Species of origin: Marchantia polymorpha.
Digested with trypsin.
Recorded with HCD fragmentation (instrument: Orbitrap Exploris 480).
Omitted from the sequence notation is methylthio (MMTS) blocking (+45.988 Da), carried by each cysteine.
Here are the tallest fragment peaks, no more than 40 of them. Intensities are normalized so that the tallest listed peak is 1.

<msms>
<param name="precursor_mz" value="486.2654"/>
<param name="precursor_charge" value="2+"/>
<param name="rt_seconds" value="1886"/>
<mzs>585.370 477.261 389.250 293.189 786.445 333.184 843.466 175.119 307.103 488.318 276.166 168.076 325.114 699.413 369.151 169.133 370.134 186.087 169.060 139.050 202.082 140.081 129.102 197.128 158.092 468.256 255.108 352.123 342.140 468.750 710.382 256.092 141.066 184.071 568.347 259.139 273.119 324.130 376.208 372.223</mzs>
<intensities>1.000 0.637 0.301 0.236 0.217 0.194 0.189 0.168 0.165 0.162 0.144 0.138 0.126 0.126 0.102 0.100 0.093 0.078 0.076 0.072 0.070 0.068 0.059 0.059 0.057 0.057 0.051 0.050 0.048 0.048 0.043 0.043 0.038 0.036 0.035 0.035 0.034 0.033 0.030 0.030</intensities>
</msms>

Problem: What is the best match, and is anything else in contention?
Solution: QGSNPVLTR
Estimated confidence: almost certain, 99%

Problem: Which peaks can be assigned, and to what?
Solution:
175.119,y1+
276.166,y2+
389.250,y3+
488.318,y4+
585.370,y5+
293.189,y5++
699.413,y6+
786.445,y7+
843.466,y8+
186.087,b2+
273.119,b3+
259.139,y2-NH3+
372.223,y3-NH3+
568.347,y5-NH3+
168.076,b2-H2O+
169.060,b2-NH3+
255.108,b3-H2O+
256.092,b3-NH3+
369.151,b4-H2O+
370.134,b4-NH3+
158.092,a2+
477.261,p-H2O++
169.133,PV-CO internal
184.071,SN-H2O internal
197.128,PV internal
202.082,SN internal